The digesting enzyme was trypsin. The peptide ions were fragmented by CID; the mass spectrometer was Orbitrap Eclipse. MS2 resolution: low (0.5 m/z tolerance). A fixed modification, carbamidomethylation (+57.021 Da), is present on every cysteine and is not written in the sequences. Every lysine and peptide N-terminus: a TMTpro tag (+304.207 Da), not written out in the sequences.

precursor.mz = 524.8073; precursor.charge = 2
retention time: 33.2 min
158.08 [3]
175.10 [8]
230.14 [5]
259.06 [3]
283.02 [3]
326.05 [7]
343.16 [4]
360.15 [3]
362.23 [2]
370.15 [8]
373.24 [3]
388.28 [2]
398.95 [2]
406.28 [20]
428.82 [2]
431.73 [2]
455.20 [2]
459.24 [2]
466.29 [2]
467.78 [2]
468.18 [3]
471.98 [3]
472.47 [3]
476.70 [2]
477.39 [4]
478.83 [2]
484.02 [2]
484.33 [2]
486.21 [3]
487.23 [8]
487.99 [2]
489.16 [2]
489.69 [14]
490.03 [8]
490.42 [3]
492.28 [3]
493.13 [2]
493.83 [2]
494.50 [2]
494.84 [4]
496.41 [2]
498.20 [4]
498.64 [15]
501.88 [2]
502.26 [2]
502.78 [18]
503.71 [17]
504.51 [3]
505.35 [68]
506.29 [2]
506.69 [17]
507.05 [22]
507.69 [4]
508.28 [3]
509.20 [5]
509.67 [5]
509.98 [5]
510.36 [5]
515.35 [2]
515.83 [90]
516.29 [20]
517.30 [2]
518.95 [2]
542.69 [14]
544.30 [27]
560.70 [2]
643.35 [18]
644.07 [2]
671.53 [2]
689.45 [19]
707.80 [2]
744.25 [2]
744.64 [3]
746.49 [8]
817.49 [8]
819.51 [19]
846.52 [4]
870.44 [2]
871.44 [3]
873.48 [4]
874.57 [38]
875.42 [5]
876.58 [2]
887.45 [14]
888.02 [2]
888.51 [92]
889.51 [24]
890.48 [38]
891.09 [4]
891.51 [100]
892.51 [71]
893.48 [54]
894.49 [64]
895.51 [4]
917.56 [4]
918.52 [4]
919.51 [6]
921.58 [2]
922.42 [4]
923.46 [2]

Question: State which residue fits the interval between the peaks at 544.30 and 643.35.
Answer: Spacing 99.05 -> valine (V), residue mass 99.07.

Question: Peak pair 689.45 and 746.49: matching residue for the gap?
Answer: Difference 57.04, in line with glycine (G) (residue mass 57.02).

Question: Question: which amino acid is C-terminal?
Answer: R, arginine.

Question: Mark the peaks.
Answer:
| m/z | ion |
|---|---|
| 175.10 | y1 |
| 360.15 | y3 |
| 544.30 | y5 |
| 643.35 | y6 |
| 406.28 | b1 |
| 505.35 | b2 |
| 689.45 | b4 |
| 746.49 | b5 |
| 874.57 | b6 |
| 158.08 | y1-NH3 |
| 343.16 | y3-NH3 |
| 487.23 | b2-H2O |
| 477.39 | a2 |
| 846.52 | a6 |
| 515.83 | precursor-H2O²⁺ |
| 506.29 | b2 iso1 |
| 875.42 | b6 iso1 |

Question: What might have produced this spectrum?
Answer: TVPSGQR
Confidence in the match: 0.90
Close rivals: n/a